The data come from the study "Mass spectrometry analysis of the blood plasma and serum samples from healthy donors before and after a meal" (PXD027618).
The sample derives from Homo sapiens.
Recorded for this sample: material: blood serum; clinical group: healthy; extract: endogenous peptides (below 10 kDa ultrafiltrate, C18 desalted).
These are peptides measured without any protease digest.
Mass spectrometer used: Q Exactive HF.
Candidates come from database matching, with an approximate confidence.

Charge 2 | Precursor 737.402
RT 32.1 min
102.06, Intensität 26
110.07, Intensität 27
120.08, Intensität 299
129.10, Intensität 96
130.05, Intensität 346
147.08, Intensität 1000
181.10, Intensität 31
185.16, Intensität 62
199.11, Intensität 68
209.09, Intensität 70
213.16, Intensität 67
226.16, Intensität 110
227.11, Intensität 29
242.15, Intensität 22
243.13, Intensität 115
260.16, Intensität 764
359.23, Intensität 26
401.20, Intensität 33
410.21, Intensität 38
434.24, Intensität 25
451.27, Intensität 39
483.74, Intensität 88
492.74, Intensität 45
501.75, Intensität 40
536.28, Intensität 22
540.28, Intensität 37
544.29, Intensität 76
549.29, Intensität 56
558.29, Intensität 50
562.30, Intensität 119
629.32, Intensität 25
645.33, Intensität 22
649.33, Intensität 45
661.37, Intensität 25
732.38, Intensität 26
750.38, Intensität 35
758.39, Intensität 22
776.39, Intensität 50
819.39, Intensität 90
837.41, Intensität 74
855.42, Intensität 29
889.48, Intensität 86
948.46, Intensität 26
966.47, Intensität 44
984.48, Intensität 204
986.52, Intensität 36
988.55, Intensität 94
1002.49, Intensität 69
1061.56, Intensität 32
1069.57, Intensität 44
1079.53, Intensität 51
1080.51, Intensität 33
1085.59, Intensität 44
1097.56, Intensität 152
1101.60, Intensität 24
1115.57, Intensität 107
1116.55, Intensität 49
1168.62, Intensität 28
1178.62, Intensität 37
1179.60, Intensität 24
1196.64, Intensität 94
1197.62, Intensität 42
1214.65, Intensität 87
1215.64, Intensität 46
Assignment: EPPKQSTSFLVLQ
Conf.: almost certain, 99%
Alternatives: none found
Molecular formula: C67H108N16O21
Monoisotopic mass: 1472.7875 Da
Explained intensity: 75%
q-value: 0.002
Source protein: PDZ and LIM domain protein 1 (PDLIM1, O00151)
Species: Homo sapiens
Observed mass: 1472.789 Da
Peak annotations:
102.06  a1
120.08  imm. F
130.05  y1-NH3
147.08  y1
185.16  internal-LV-CO
199.11  a2
209.09  b2-H2O
213.16  internal-LV
226.16  internal-PK
227.11  b2
242.15  y2-H2O
243.13  y2-NH3
260.16  y2
359.23  y3
434.24  b4-H2O
451.27  internal-PPKQ
492.74  b9-H2O^2
501.75  b9^2
549.29  b10-H2O^2
558.29  b10^2
562.30  b5-H2O
649.33  b6-H2O
750.38  b7-H2O
837.41  b8-H2O
855.42  b8
984.48  b9-H2O
1002.49  b9
1097.56  b10-H2O
1115.57  b10
1196.64  b11-H2O
1197.62  b11-NH3
1214.65  b11